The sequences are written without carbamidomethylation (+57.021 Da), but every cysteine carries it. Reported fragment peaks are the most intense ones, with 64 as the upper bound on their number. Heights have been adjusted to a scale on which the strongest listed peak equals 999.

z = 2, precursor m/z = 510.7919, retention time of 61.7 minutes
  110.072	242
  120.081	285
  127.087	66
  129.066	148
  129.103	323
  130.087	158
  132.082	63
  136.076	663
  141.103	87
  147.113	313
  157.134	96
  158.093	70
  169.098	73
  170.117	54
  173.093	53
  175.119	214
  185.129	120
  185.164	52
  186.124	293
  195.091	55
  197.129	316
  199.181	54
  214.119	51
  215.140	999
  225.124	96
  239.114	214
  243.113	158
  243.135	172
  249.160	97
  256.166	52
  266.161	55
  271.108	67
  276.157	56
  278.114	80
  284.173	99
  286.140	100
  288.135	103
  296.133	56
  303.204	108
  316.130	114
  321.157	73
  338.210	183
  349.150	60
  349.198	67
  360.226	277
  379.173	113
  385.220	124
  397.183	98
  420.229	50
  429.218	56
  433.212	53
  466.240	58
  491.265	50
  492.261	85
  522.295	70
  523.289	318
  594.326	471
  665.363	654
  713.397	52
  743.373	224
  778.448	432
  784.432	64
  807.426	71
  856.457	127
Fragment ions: 129.103 y1-H2O; 130.087 y1-NH3; 136.076 Imm-Y; 147.113 y1; 157.134 internal-LA-CO; 185.129 internal-LA; 214.119 internal-GGV; 215.140 a2; 225.124 b2-H2O; 243.135 b2; 256.166 internal-LAA; 278.114 internal-YGG; 303.204 y3; 338.210 b3-H2O; 349.150 internal-AYGG; 360.226 y4; 523.289 y5; 594.326 y6; 665.363 y7; 778.448 y8; 856.457 b9-H2O
Assignment: EILAAYGGVK
Assignment confidence: 99%
Close rivals: none
Error: +4.0 ppm; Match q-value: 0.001; Precursor neutral mass: 1019.569 Da; Residues the ladder does not order: E1-I2, G8-V9

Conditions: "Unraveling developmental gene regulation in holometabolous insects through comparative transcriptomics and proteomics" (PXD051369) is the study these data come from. The analysed material came from Bombyx mori. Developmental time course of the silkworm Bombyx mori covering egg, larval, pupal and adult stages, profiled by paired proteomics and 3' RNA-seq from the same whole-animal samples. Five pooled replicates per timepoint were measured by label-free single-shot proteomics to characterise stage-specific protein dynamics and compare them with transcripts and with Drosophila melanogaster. Conditions of this sample: material: whole animal; time: pupa, day 3 post-pupation; stage: pupa. Proteins were proteolysed with trypsin. The peptide ions were fragmented by HCD; the mass spectrometer was Orbitrap Exploris 480.